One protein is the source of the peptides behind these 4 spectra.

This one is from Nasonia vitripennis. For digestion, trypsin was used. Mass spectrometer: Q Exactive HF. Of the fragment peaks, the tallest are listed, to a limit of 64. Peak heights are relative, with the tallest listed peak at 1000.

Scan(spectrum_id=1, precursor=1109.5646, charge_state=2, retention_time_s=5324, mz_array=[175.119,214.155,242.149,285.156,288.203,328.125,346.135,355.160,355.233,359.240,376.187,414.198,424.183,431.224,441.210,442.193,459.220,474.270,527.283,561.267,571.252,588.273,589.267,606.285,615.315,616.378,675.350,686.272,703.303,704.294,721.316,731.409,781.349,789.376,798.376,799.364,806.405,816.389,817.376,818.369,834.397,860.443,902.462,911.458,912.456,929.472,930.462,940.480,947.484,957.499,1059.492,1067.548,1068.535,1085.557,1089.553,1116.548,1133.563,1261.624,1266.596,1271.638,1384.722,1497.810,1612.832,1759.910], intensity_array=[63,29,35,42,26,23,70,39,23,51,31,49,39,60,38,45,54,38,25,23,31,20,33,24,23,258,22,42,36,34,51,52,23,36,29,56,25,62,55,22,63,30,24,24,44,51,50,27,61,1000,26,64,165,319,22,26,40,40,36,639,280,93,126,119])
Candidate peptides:
1. SSNGLFDLLWQPEDGTVALR (prob. 99%)
Annotation:
957.499 y9
1271.638 y11
1085.557 y10
1384.722 y12
616.378 y6
1068.535 y10-NH3
1612.832 y14
1759.910 y15
1497.810 y13
346.135 b4
1067.548 y10-H2O
834.397 b8
175.119 y1
816.389 b8-H2O
947.484 b9
431.224 a5
817.376 b8-NH3
459.220 b5
731.409 y7
359.240 y3
929.472 b9-H2O
721.316 b7
930.462 b9-NH3
442.193 b5-NH3
285.156 internal NGL
1133.563 b10
1261.624 b11
355.160 internal QPE
441.210 b5-H2O
703.303 b7-H2O
704.294 b7-NH3
589.267 b6-NH3
376.187 internal LFD
860.443 y8
940.480 y9-NH3
288.203 y2
806.405 a8
606.285 b6
328.125 b4-H2O
588.273 b6-H2O

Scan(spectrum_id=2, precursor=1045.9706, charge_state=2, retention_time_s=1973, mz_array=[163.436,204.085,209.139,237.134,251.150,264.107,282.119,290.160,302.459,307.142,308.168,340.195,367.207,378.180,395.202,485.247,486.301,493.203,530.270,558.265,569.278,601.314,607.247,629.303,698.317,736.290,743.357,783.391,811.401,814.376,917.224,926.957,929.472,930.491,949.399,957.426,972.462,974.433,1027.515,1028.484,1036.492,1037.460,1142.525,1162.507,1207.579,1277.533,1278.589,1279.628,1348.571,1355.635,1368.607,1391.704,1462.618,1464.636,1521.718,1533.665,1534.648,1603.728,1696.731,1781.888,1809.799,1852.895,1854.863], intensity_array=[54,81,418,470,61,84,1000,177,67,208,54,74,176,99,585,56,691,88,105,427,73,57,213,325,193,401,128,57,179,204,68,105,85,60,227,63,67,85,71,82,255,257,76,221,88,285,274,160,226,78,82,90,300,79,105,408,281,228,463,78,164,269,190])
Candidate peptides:
1. SGHLYANADNVNVENDAC(cam)K (prob. 90%)
Annotation:
282.119 b3
395.202 b4
1696.731 y15
558.265 b5
1533.665 y14
736.290 y6
629.303 b6
1462.618 y13
1277.533 y11
1037.460 prec-NH3(2+)
949.399 y8
1348.571 y12
1162.507 y10
607.247 y5
307.142 y2
814.376 b8
367.207 a4
1809.799 y16
530.270 a5
378.180 y3
493.203 y4
264.107 b3-H2O
1355.635 b13
1142.525 b11
251.150 internal HL
485.247 internal HLYA
308.168 internal GHL

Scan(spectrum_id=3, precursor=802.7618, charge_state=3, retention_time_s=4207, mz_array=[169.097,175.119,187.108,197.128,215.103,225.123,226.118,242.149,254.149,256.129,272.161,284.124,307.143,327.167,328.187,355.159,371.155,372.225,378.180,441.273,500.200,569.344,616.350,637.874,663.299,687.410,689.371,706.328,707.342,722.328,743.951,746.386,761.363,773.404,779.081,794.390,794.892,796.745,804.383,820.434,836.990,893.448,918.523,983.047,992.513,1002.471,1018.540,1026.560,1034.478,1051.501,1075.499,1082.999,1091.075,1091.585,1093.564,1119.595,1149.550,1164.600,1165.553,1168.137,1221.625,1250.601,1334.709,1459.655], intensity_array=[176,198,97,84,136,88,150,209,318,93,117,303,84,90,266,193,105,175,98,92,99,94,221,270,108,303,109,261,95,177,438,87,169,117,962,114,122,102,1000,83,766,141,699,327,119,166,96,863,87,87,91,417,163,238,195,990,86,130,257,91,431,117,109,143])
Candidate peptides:
1. APGESEYWLVHLAARPQVNLR (prob. 99%)
Annotation:
1119.595 y19(2+)
779.081 y20(3+)
1026.560 y17(2+)
836.990 y14(2+)
918.523 y15(2+)
743.951 y13(2+)
983.047 y16(2+)
284.124 internal PGE
687.410 y12(2+)
637.874 y11(2+)
1091.585 y18(2+) M+1
175.119 y1
355.159 b4
169.097 b2
1091.075 y18(2+)
226.118 b3
371.155 internal PGES
500.200 internal PGESE
569.344 y10(2+)
327.167 a4
Likely interfering peptide: ATVLGATVNYPFPQK, charge 2, m/z 803.44; its peaks: b3 272.161, y3 372.225, y7 893.448, y8 992.513, y9 1093.564, y10 1164.600, y11 1221.625, y12 1334.709

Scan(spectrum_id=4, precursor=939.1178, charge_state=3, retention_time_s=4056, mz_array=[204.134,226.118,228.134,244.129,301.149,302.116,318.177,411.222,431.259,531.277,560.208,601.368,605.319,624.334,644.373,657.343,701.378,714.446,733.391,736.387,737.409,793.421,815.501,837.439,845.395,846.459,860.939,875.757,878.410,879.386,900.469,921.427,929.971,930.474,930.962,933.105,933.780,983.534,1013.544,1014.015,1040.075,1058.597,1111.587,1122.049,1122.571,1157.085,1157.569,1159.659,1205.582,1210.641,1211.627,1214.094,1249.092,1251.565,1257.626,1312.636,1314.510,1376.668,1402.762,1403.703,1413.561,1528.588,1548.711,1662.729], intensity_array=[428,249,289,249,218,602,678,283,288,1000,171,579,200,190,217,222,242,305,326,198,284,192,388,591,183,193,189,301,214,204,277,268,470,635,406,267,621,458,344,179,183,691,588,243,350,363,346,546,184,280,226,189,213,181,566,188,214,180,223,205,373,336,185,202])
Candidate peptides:
1. (ac)-MQSNGTEHSENGVDKTGWTIGLINGK (prob. 99%)
Annotation:
1058.597 y10
318.177 y3
302.116 b2
601.368 y6
1257.626 y24(2+)
1159.659 y11
204.134 y2
815.501 y8
1413.561 b13
1157.085 y22(2+)
1528.588 b14
714.446 y7
228.134 internal IN
431.259 y4
933.105 prec-H2O(3+)
244.129 internal DK
1402.762 y13
301.149 y3-NH3
644.373 y12(2+)
1314.510 b12
1249.092 y24-NH3(2+)
879.386 b16(2+)
1214.094 y23(2+)
1312.636 y25-H2O(2+)
1205.582 y23-NH3(2+)
560.208 b5

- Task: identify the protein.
  Fascin-like domain-containing protein (100120455, A0A7M7G902).

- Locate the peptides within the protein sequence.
  MQSNGTEHSENGVDKTGWTIGLINGK (1-26), APGESEYWLVHLAARPQVNLR (129-149), SSNGLFDLLWQPEDGTVALR (347-366), SGHLYANADNVNVENDACK (378-396).

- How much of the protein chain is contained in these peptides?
  covered=86; length=517 residues; coverage=17%